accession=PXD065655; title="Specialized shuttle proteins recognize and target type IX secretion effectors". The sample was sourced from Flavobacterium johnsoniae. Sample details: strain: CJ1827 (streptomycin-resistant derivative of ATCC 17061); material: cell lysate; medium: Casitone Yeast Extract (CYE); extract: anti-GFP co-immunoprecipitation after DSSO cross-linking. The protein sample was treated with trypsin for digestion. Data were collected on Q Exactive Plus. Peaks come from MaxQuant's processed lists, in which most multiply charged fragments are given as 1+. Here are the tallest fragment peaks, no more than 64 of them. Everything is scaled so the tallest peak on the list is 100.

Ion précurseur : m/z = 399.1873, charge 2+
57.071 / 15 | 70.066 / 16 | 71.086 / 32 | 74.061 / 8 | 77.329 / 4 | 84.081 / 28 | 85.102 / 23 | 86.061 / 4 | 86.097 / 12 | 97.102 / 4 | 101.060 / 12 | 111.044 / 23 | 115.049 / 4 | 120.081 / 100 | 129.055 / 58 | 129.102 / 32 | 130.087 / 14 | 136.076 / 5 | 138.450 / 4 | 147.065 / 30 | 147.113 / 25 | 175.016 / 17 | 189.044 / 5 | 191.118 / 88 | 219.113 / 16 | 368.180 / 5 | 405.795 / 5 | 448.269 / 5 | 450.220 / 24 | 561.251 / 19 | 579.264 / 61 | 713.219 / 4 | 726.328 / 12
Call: AFESSEK, probability 95%
Error: -0.3 ppm; Bonds covered: 4 of 6; Measured neutral mass: 796.360 Da; Residues whose order the peaks leave open: S4-E6
Assigned peaks: 120.081 is Imm-F, 191.118 is a2, 579.264 is y5, 129.102 is y1-H2O, 84.081 is Imm-K-NH3, 147.113 is y1, 450.220 is y4, 561.251 is y5-H2O, 219.113 is b2, 130.087 is y1-NH3, 726.328 is y6